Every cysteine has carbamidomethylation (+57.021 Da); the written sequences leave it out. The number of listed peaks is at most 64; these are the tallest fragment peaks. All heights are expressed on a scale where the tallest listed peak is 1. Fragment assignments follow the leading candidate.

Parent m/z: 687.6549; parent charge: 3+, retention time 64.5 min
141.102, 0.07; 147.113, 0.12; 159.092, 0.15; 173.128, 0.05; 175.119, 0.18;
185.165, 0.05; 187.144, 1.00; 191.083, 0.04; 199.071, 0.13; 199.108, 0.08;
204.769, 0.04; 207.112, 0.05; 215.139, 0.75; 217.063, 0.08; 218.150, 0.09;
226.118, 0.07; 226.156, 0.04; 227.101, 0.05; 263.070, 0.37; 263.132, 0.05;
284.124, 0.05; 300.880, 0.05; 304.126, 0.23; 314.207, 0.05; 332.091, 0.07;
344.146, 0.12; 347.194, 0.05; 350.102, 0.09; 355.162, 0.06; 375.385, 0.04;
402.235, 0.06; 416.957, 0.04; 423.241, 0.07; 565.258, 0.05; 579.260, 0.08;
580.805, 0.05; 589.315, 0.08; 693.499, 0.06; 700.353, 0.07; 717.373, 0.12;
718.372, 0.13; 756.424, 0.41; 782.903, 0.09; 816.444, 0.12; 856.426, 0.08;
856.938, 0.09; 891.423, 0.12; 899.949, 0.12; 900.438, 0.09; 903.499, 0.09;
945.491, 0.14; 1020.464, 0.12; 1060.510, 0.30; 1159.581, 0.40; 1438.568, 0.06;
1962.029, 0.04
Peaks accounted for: {"y1": 175.119, "b2-CH4SO": 199.071, "b2": 263.070, "b3-H2O": 332.091, "b3": 350.102, "y7²⁺": 423.241, "y10²⁺": 580.805, "y12²⁺": 718.372, "y13²⁺": 782.903, "y14²⁺": 856.426, "y15-NH3²⁺": 891.423, "y15²⁺": 899.949}
Rank 1: M(ox)DSFEFQVTDGRNPVFR
Probability correct: 0.90
Theoretical neutral mass: 2059.9422 Da; Share of listed intensity explained: 20%; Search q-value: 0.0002; Organism: Bos taurus; Precursor neutral mass: 2059.943 Da; Order not shown by the fragments: M1-D2, F6-Q7, V8-D10, G11-F16

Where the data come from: Organism(s): Bos taurus. Recorded for this sample: material: anterior pituitary; time: 21 weeks of age. The digesting enzyme was trypsin. Instrument used: Q Exactive HF. Fragmentation used: HCD.